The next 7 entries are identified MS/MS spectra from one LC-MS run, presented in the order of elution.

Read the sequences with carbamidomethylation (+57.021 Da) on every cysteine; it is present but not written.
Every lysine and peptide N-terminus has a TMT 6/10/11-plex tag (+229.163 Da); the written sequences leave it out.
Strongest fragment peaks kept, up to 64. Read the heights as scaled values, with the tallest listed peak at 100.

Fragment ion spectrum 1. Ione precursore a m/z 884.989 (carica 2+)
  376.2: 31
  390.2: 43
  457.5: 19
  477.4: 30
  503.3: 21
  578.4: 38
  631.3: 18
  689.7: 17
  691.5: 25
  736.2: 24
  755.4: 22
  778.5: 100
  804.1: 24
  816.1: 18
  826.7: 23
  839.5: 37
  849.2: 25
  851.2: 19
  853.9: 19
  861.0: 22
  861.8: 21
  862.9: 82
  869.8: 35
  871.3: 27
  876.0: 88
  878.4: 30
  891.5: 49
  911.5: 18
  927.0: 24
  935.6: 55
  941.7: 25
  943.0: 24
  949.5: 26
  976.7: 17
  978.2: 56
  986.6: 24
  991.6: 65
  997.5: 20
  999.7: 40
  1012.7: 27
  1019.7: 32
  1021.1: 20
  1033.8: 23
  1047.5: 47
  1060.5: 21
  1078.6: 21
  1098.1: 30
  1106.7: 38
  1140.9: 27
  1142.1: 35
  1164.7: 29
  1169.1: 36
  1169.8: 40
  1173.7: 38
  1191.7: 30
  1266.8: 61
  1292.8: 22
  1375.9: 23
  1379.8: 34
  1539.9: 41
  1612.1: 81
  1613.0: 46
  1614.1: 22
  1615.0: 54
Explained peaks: 376.2 is y1 +K, 477.4 is y2 +T, 578.4 is y3 +T, 691.5 is y4 +L, 778.5 is y5 +S, 891.5 is y6 +L, 1019.7 is y7 +Q, 1106.7 is y8 +S, 1266.8 is y9 +C, 1379.8 is y10 +I, 390.2 is b1 +C, 503.3 is b2 +I, 878.4 is b5 +CSQ, 991.6 is b6 +L, 1078.6 is b7 +S, 1191.7 is b8 +L, 1292.8 is b9 +T, 1060.5 is b7-H2O, 876.0 is parent-H2O++
Top candidate: CICSQLSLTTK
Assignment confidence: 99%

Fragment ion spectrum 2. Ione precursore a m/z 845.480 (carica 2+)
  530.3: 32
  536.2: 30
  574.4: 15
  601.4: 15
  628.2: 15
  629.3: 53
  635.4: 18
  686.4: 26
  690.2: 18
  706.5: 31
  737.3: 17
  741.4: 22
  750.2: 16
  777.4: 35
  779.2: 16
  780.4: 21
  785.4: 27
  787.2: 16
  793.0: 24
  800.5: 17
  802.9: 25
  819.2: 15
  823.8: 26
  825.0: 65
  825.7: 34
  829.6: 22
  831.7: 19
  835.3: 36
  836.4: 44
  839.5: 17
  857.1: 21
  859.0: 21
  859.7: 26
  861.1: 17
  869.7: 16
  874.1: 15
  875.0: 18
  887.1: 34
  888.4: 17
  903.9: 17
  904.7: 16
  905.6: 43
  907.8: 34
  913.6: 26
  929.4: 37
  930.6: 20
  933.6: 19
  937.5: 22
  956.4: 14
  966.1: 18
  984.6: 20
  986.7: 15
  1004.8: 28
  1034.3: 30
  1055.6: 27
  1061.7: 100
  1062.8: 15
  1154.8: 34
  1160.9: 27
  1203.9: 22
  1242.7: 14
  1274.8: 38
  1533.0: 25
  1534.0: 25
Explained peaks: 536.2 is y2 +CK, 635.4 is y3 +V, 706.5 is y4 +A, 777.4 is y5 +A, 905.6 is y6 +Q, 1004.8 is y7 +V, 1061.7 is y8 +G, 1160.9 is y9 +V, 1274.8 is y10 +N, 530.3 is b2 +WN, 629.3 is b3 +V, 686.4 is b4 +G, 785.4 is b5 +V, 913.6 is b6 +Q, 984.6 is b7 +A, 1055.6 is b8 +A, 1154.8 is b9 +V, 601.4 is a3, 836.4 is parent-H2O++, 1062.8 is y8 iso1
Top candidate: WNVGVQAAVCK
Assignment confidence: 99%

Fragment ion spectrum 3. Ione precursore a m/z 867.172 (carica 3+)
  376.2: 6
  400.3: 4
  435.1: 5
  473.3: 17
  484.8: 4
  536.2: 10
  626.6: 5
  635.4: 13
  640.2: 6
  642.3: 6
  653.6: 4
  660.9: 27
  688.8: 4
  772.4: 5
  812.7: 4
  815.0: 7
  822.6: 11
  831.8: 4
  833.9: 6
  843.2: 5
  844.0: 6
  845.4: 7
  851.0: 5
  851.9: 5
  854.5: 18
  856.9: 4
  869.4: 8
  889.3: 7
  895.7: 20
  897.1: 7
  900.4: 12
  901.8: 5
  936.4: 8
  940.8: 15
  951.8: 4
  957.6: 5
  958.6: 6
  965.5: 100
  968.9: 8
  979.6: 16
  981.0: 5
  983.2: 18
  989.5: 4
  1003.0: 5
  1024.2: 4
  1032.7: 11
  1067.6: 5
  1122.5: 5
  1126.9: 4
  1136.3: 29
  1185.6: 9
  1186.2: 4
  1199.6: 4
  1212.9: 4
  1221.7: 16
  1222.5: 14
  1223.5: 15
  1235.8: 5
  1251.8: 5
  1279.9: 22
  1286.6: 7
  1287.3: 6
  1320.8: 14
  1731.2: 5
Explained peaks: 376.2 is y1 +K, 536.2 is y2 +C, 635.4 is y3 +V, 772.4 is y4 +H, 869.4 is y5 +P, 1223.5 is y9, 1320.8 is y10 +P, 660.9 is y10++, 979.6 is y16++, 1136.3 is y19++ +ALE, 400.3 is b2 +VA, 642.3 is b4 +LE, 812.7 is b6 +GL, 484.8 is b7++ +R, 1279.9 is b10 +PTI, 822.6 is b14++, 1731.2 is b15 +S, 983.2 is b17++ +PH, 1032.7 is b18++ +V
Top candidate: VALEGLRPTIPPGISPHVCK
Assignment confidence: 99%

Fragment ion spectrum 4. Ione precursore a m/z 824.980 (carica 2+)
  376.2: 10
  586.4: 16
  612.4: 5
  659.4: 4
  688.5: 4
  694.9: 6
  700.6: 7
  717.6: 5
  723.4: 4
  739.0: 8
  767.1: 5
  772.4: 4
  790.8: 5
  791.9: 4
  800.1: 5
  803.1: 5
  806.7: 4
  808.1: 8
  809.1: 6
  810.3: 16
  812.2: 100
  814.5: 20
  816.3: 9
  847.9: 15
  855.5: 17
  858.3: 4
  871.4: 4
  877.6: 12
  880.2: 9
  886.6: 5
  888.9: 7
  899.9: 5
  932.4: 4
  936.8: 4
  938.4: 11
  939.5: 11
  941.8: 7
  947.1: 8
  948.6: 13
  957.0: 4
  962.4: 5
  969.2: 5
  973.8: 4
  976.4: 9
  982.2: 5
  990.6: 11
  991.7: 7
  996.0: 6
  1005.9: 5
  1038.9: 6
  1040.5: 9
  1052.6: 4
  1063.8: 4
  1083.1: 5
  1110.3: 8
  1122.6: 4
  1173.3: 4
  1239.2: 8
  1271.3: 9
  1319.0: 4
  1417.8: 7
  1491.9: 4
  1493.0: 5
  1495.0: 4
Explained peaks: 376.2 is y1 +K, 586.4 is y3 +PI, 717.6 is y4 +M, 877.6 is y5 +C, 990.6 is y6 +L, 659.4 is b4, 772.4 is b5 +L, 932.4 is b6 +C, 700.6 is y4-NH3, 816.3 is parent-H2O++, 991.7 is y6 iso1
Top candidate: TQSILCMPIK
Assignment confidence: 90%

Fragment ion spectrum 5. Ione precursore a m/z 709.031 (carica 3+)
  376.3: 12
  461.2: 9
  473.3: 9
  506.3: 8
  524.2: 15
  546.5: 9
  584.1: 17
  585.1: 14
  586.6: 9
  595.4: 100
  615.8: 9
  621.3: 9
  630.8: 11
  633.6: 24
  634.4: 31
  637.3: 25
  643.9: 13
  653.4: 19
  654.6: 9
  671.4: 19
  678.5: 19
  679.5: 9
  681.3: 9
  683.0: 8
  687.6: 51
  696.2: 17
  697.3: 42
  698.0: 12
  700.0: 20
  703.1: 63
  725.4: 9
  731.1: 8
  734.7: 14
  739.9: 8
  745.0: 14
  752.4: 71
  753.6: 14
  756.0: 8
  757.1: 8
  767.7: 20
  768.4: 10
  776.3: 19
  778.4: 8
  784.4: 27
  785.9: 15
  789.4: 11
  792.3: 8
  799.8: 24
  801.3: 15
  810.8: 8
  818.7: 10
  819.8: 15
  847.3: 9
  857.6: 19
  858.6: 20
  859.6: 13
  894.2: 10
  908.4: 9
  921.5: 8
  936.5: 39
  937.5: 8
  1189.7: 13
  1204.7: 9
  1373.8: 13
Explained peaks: 524.2 is y3 +WYR, 637.3 is y4 +I, 784.4 is y5 +F, 921.5 is y6 +H, 1189.7 is y9 +PGN, 595.4 is y9++, 1373.8 is y11 +PS, 687.6 is y11++, 810.8 is y13++ +FV, 653.4 is b3 +FEF, 752.4 is b4 +V, 936.5 is b6 +PS, 1204.7 is b9 +PGN, 671.4 is b10++ +H, 745.0 is b11++ +F, 678.5 is y11-H2O++, 792.3 is b12-H2O++, 703.1 is parent-H2O+++, 753.6 is b4 iso1, 937.5 is b6 iso1
Top candidate: FEFVPSPGNHFIWYR
Assignment confidence: 99%

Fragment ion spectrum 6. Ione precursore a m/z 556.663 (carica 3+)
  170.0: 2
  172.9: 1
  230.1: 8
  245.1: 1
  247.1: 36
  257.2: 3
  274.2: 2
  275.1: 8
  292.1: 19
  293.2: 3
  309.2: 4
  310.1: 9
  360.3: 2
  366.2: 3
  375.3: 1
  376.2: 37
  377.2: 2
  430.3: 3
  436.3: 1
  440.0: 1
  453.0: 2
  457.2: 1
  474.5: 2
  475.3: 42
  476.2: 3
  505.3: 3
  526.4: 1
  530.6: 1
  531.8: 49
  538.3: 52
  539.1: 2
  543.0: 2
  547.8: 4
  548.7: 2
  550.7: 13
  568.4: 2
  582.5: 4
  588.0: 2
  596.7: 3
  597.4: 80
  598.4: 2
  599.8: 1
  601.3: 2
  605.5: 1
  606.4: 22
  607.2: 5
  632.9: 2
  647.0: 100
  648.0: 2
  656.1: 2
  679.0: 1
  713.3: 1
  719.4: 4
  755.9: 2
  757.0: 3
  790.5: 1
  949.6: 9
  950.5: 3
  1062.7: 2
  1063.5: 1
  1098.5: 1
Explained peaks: 376.2 is y1 +K, 475.3 is y2 +V, 606.4 is y3 +M, 719.4 is y4 +L, 790.5 is y5 +A, 366.2 is b5++, 949.6 is b7 +FA, 1062.7 is b8 +L, 531.8 is b8++, 597.4 is b9++ +M, 647.0 is b10++ +V, 550.7 is parent-H2O+++, 377.2 is y1 iso1, 476.2 is y2 iso1, 607.2 is y3 iso1, 950.5 is b7 iso1, 1063.5 is b8 iso1
Top candidate: TAIESFALMVK
Assignment confidence: 99%

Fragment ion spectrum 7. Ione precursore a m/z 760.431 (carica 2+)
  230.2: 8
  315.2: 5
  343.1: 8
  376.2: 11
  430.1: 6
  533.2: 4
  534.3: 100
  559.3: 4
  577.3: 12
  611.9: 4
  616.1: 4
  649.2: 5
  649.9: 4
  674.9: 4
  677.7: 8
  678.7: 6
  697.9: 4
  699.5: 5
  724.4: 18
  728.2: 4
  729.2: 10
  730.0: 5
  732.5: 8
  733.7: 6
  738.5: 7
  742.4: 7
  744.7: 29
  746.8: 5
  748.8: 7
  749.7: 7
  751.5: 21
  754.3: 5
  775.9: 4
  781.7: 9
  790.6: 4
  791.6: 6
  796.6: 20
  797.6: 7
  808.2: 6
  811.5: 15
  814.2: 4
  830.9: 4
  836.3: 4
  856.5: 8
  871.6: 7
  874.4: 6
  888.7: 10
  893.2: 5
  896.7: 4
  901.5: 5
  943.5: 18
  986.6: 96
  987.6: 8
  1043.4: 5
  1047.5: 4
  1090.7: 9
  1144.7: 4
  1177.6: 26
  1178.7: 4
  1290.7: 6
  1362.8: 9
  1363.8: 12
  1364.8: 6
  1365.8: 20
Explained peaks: 376.2 is y1 +K, 534.3 is y3 +GT, 796.6 is y5 +FD, 943.5 is y6 +F, 1090.7 is y7 +F, 1177.6 is y8 +S, 343.1 is b1 +L, 430.1 is b2 +S, 577.3 is b3 +F, 724.4 is b4 +F, 986.6 is b6 +FD, 1043.4 is b7 +G, 1144.7 is b8 +T, 559.3 is b3-H2O, 315.2 is a1, 751.5 is parent-H2O++, 797.6 is y5 iso1, 987.6 is b6 iso1, 1178.7 is y8 iso1
Top candidate: LSFFFDGTK
Assignment confidence: 99%

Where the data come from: This sample is of Homo sapiens origin. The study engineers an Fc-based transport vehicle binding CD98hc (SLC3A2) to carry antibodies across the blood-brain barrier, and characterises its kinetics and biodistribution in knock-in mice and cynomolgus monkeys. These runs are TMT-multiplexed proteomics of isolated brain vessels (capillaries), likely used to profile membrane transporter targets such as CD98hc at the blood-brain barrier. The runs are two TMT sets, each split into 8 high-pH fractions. Cleaved with trypsin. How were the spectra acquired? On Orbitrap Fusion, using CID. Low-resolution MS/MS; allow 0.5 m/z on fragment masses.